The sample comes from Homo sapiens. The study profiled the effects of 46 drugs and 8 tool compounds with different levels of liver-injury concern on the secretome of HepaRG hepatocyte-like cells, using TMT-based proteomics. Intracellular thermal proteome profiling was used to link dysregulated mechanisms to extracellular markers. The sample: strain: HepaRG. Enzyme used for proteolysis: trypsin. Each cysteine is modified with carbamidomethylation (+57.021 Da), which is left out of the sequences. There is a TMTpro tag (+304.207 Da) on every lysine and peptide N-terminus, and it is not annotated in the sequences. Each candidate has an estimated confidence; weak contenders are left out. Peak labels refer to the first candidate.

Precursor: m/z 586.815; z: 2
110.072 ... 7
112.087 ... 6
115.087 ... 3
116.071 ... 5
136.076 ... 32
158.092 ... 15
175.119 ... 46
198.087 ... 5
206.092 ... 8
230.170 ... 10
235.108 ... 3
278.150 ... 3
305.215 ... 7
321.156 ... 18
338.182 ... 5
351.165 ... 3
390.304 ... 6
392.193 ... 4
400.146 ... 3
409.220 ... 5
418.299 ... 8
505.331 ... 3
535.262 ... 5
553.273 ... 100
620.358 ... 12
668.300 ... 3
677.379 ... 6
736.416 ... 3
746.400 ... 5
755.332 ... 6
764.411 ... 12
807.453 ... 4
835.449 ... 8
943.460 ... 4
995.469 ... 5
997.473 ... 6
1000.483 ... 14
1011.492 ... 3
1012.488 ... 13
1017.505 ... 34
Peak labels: 112.087 -> Imm-R-NH3, 136.076 -> Imm-Y, 158.092 -> y1-NH3, 175.119 -> y1, 235.108 -> internal AY, 305.215 -> tag ion, 321.156 -> y2-NH3, 338.182 -> y2, 390.304 -> a1, 392.193 -> y3-NH3, 409.220 -> y3, 418.299 -> b1, 505.331 -> b2, 535.262 -> y5-H2O, 553.273 -> y5, 620.358 -> b3, 668.300 -> y6, 677.379 -> b4, 736.416 -> a5, 746.400 -> b5-H2O, 755.332 -> y7, 764.411 -> b5, 807.453 -> a6, 835.449 -> b6
Best candidate: LSDGSAYR
Match confidence: secure
Modifications: only the fixed ones
Elemental formula: C44[13C]7H82N12[15N]2O17
Calculated mass: 1171.6158 Da
Matched intensity: 72%
Source protein: COMM domain-containing protein 5 (COMMD5, Q9GZQ3)
Residues: 182-189
Species: Homo sapiens
Measured neutral mass: 1171.615 Da
Stretches of unproven order: none